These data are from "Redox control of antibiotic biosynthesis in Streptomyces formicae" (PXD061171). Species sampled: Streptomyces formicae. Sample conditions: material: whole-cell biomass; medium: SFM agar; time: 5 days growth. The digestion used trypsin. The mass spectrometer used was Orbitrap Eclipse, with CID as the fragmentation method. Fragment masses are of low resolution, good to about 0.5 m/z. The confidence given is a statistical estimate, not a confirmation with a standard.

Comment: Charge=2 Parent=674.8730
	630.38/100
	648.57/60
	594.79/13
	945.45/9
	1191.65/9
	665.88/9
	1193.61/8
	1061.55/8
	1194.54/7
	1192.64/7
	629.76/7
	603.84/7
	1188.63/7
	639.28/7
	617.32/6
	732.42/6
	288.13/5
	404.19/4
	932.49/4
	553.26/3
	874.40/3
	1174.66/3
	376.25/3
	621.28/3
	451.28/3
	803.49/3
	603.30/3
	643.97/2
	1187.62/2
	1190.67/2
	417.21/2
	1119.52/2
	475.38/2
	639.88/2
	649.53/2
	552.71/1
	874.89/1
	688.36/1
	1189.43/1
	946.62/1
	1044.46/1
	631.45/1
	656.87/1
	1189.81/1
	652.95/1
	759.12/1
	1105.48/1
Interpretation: [TMTpro]-VAGAEAEELR
Probability correct: 99%
PTMs: a TMTpro tag on the N-terminus | Molecular formula: C51[13C]7H98N14[15N]2O20 | Theoretical neutral mass: 1347.7319 Da | Error: -0.3 ppm | Cleavages seen: 8 of 9 | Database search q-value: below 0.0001 | Protein match: non-specific serine/threonine protein kinase (KY5_3300c, A0A291Q9T1) | Position in protein: 52-61 | Protein's organism: Streptomyces formicae | Order taken from the database: G3-A4
Fragment assignments:
288.13 y2 +LR
417.21 y3 +E
617.32 y5 +AE
874.40 y8 +GAE
945.45 y9 +A
404.19 b1 +[TMTpro]-V
603.30 b4 +AGA
732.42 b5 +E
803.49 b6 +A
932.49 b7 +E
1061.55 b8 +E
1174.66 b9 +L
376.25 a1
665.88 prec-H2O²⁺
946.62 y9 isotope